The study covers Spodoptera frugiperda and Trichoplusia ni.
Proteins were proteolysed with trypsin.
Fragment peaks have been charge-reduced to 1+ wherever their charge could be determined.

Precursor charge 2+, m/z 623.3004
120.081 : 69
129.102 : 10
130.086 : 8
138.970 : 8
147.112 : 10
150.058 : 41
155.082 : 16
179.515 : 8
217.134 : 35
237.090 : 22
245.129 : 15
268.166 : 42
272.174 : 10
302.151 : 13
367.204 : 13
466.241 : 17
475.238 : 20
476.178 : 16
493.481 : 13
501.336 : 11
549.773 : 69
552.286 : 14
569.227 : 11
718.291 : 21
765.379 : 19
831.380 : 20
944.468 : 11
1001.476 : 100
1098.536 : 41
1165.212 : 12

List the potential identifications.
FPGLLSHQESM - 0.99

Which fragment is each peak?
120.081 -> imm(F); 150.058 -> y1; 155.082 -> internal-PG; 217.134 -> a2; 237.090 -> y2; 245.129 -> b2; 268.166 -> internal-PGL; 302.151 -> b3; 466.241 -> internal-LSHQ; 476.178 -> y4-18; 549.773 -> y10^2; 718.291 -> y6; 831.380 -> y7; 944.468 -> y8; 1001.476 -> y9; 1098.536 -> y10

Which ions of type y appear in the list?
y1, y2, y6, y7, y8, y9 and y10.

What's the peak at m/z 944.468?
m/z 944.468 is identified as y8, representing the last 8 residues (LLSHQESM), charge 1+.